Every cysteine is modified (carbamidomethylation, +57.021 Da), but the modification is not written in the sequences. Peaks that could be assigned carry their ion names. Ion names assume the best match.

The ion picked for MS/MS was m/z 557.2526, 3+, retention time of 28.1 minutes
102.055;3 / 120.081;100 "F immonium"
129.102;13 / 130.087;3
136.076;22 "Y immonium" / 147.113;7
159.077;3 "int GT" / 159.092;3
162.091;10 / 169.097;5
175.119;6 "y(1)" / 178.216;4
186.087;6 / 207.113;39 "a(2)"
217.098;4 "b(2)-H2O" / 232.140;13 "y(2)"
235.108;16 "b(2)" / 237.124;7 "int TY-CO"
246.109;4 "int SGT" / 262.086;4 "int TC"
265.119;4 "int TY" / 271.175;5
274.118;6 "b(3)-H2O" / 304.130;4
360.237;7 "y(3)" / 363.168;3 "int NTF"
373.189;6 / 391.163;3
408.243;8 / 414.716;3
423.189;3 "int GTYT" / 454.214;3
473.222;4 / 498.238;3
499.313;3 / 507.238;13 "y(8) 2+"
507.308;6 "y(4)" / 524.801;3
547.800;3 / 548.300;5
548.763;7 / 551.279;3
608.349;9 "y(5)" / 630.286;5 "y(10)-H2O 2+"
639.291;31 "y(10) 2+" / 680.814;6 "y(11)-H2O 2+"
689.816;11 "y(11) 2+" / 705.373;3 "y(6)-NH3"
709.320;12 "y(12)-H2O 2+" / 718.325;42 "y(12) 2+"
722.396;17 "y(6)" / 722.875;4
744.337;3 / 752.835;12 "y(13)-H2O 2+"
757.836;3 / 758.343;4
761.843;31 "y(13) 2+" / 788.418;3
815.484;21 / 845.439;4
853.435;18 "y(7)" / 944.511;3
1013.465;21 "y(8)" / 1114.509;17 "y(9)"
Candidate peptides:
1) FSGTYTCMNTFKGR (0.99)
Modified residues: only the fixed ones; Share of listed intensity explained: 75%; Cleavages seen: 13 of 13; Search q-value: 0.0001; Neutral mass: 1668.736 Da; Order not shown by the fragments: none

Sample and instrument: Conditions of this sample: run type: standard; material: synthetic tryptic peptide pool. The peptide ions were fragmented by HCD; the mass spectrometer was Orbitrap Fusion ETD. Material: synthetic peptides.